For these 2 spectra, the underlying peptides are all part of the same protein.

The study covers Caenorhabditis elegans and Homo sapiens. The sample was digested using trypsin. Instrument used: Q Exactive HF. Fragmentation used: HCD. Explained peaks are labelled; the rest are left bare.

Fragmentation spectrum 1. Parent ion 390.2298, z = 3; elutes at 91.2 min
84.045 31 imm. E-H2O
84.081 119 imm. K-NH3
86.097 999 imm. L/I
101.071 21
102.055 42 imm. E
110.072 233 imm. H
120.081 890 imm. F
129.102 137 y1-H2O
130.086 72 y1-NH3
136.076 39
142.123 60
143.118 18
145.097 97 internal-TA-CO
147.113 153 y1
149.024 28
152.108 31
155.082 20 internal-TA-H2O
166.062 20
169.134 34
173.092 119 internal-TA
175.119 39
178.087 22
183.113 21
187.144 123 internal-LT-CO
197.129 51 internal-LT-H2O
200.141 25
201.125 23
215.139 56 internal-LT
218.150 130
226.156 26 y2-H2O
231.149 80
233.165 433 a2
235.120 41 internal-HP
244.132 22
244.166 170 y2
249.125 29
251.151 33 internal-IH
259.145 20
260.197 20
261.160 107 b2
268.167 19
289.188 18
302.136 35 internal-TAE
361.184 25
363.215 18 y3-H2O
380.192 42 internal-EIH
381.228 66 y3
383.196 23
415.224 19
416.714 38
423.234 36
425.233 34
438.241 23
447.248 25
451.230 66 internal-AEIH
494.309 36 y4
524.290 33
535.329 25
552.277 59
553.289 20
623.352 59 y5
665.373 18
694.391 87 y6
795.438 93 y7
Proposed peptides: {"LFLTAEIHPK": "very high"}

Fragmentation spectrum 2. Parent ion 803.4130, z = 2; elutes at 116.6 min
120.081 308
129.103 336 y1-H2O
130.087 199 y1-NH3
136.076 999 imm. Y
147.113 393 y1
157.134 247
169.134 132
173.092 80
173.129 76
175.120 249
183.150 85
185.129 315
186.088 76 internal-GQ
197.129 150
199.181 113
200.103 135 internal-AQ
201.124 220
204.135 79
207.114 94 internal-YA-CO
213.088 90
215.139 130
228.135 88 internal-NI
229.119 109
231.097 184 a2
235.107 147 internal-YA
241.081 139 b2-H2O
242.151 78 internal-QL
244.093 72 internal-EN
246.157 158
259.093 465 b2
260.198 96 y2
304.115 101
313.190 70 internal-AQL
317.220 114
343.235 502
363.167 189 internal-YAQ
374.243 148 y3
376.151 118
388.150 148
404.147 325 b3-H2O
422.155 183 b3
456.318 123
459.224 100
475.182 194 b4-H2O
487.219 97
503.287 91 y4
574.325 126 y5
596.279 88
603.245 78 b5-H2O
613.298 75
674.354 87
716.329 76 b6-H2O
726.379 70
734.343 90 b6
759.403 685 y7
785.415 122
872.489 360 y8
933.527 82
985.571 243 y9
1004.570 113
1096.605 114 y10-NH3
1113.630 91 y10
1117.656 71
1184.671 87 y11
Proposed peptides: {"EEYAQLIGQAENIK": "very high"}

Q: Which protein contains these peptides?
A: Dynein heavy chain, cytoplasmic (dhc-1, Q19020, Caenorhabditis elegans).